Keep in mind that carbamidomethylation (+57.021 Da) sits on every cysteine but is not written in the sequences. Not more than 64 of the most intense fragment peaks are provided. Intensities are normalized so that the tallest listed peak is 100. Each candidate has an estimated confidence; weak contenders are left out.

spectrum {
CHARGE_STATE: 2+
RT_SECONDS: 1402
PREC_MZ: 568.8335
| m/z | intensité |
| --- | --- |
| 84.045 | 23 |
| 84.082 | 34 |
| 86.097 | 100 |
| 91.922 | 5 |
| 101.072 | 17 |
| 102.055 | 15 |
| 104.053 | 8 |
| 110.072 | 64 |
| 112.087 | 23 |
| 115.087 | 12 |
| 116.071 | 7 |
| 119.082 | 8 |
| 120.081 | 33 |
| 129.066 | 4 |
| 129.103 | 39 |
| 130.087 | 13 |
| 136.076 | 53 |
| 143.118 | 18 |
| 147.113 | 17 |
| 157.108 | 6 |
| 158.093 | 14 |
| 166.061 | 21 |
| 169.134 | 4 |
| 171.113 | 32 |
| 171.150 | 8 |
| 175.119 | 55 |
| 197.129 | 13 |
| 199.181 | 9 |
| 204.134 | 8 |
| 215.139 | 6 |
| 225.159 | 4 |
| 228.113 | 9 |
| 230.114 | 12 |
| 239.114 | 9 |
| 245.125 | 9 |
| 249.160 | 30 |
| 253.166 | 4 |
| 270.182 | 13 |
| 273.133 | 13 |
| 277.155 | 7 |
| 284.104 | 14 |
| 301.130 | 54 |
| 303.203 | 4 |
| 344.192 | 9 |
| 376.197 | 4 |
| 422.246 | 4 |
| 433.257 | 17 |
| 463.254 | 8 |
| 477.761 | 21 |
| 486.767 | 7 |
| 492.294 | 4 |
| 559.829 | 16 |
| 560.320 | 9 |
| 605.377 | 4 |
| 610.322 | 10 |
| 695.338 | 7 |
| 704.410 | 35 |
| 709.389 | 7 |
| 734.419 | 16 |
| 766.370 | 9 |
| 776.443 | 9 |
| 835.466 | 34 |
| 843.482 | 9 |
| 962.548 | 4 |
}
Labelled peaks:
y1 +R	175.119
y6	704.410
b2 +YI	277.155
b3 +R	433.257
b6 +PVF	776.443
b8 +VS	962.548
y1-H2O	157.108
y1-NH3	158.093
y2-NH3	245.125
y3-NH3	344.192
y7-NH3	843.482
y7-NH3 2+	422.246
a2	249.160
prec-H2O 2+	559.829
prec-NH3 2+	560.320
immonium L/I	86.097
immonium R-NH3	112.087
immonium F	120.081
immonium Y	136.076
Best match: YIRPVFVSR 95%
Molecular formula: C54H85N15O12
Calculated mass: 1135.6502 Da
Mass error: +2.0 ppm
Intensity explained: 41%
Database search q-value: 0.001
Species: Mus musculus
Measured neutral mass: 1135.652 Da

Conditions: The sample was prepared from Mus musculus. The digest was prepared with trypsin. Instrument of acquisition: Q Exactive.